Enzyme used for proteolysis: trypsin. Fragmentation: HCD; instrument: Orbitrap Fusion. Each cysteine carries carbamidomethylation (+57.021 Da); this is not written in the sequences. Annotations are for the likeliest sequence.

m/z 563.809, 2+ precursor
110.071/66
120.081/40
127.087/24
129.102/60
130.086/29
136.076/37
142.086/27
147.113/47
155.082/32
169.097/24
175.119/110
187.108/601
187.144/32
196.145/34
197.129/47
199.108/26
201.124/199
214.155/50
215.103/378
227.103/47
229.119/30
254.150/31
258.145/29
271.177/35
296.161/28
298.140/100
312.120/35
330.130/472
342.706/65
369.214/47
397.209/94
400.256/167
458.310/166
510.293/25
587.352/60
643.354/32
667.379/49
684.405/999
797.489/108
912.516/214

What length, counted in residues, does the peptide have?
10 amino acid residues.

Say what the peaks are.
175.119 = y1 +R, 458.310 = y4 +AVI, 587.352 = y5 +E, 684.405 = y6 +P, 342.706 = y6++, 797.489 = y7 +I, 912.516 = y8 +D, 215.103 = b2 +DV, 330.130 = b3 +D, 271.177 = y2-NH3, 667.379 = y6-NH3, 312.120 = b3-H2O, 187.108 = a2, 199.108 = int. PE-CO, 201.124 = int. DI-CO, 227.103 = int. PE, 229.119 = int. DI, 298.140 = int. PEA, 397.209 = int. PEAV, 510.293 = int. PEAVI

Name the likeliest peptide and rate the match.
DVDIPEAVIR 0.99